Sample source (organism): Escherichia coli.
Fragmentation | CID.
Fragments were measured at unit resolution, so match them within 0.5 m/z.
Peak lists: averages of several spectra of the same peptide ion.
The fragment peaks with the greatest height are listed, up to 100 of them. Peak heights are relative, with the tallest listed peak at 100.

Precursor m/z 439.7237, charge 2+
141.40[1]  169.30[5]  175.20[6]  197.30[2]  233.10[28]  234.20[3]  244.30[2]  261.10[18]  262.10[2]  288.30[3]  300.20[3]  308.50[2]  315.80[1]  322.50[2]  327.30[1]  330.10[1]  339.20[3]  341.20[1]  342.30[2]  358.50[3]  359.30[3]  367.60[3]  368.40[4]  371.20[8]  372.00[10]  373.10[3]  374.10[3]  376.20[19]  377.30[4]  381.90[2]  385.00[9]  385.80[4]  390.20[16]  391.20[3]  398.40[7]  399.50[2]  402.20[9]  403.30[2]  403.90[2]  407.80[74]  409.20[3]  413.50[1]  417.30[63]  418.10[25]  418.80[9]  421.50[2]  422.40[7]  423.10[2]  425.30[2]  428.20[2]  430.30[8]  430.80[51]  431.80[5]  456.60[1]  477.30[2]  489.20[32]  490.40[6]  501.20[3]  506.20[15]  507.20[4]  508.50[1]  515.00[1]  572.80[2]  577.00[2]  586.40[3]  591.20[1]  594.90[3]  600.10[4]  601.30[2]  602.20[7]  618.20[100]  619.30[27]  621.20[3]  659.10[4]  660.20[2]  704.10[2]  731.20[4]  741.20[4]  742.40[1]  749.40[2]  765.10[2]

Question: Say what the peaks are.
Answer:
y1: 175.20
y2: 288.30
y3: 402.20
y4: 489.20
y5: 618.20
b2: 261.10
b3: 390.20
b3-18: 372.00
a2: 233.10
precursor-18^2+: 430.80
b3-18 isotope: 373.10
b3 isotope: 391.20
y3 isotope: 403.30
y4 isotope: 490.40
y5 isotope: 619.30

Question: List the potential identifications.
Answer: M[+15.9949]IESNLR
Estimated confidence: confident

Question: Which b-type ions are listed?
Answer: b2 and b3.

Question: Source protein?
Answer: RNA polymerase sigma factor RpoS (rpoS, P13445), residues 94 to 100.

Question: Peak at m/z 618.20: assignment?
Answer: The ion y5 accounts for m/z 618.20: the last 5 residues (ESNLR), charge 1+.

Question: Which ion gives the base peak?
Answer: Ion y5 is the peak at m/z 618.20: the last 5 residues (ESNLR), charge 1+.